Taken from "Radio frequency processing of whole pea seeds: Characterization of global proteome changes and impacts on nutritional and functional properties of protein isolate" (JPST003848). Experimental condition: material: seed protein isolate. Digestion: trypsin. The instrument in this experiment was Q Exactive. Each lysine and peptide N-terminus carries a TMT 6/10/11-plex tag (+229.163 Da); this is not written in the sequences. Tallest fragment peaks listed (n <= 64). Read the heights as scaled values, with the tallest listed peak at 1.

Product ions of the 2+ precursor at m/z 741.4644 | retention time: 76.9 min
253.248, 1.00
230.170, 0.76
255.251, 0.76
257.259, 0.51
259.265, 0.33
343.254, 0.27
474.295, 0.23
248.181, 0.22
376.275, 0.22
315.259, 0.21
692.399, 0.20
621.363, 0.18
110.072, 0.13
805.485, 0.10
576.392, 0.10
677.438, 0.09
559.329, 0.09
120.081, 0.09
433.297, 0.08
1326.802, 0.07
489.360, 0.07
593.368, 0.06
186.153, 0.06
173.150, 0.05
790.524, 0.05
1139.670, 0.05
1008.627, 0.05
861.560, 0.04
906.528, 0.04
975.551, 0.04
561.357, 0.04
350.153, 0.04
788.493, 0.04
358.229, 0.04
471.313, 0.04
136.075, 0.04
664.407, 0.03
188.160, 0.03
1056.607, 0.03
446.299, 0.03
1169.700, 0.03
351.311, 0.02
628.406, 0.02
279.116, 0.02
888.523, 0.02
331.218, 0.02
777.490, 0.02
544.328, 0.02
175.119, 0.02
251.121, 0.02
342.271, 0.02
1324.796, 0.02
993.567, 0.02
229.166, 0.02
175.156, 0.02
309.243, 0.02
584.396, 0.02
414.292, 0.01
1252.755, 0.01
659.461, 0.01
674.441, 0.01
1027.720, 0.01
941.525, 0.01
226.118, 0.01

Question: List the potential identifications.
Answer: IMFALTSIK (confidence 0.99)

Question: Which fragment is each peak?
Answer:
mz,ion
120.081,immonium F
230.170,intact tag
315.259,a1
343.254,b1
350.153,int MFA
376.275,y1
446.299,a2
474.295,b2
489.360,y2
576.392,y3
593.368,a3
621.363,b3
664.407,a4
677.438,y4
692.399,b4
777.490,a5
790.524,y5
805.485,b5
861.560,y6
888.523,b6-H2O
906.528,b6
975.551,b7-H2O
993.567,b7
1008.627,y7
1139.670,y8